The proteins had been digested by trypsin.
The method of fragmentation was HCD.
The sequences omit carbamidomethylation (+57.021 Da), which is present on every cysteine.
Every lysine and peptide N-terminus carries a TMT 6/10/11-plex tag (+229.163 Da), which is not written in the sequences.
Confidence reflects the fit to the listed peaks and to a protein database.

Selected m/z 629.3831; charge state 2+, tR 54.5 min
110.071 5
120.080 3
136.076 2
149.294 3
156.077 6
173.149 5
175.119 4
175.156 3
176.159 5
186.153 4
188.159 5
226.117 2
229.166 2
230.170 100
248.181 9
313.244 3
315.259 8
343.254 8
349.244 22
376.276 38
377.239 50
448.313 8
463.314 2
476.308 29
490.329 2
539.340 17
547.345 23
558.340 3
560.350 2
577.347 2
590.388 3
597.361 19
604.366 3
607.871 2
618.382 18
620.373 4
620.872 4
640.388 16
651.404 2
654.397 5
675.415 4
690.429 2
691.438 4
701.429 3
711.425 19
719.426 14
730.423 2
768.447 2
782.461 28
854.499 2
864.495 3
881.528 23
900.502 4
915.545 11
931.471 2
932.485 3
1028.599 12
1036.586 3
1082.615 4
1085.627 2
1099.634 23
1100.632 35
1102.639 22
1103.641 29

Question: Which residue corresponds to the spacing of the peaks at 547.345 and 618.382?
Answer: Gap 71.037: alanine (A), residue mass 71.037.

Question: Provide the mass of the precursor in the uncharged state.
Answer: Result 1256.752 Da; calc: (m/z − 1.00728) × 2.

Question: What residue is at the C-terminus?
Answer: K (lysine).

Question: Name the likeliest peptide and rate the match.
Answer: FVAATYK - 0.99

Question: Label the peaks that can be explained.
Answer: intact tag at 230.17; b1 at 377.24; y1 at 376.28; b2 at 476.31; y5 at 782.46; y6 at 881.53; b3 at 547.35; a1 at 349.24; y4 at 711.43; b4 at 618.38; y2 at 539.34; y3 at 640.39; b5 at 719.43; a2 at 448.31; precursor-NH3 2+ at 620.87; a5 at 691.44; a4 at 590.39; F immonium at 120.08; Y immonium at 136.08

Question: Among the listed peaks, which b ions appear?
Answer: b1, b2, b3, b4 and b5.

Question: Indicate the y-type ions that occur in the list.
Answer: y1, y2, y3, y4, y5 and y6.

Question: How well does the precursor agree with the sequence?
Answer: That is an error of -1.4 ppm, since the calculated m/z is 629.3840.

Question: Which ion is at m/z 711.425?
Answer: mz=711.425; ion=y4; description=the last 4 residues (ATYK), charge 1+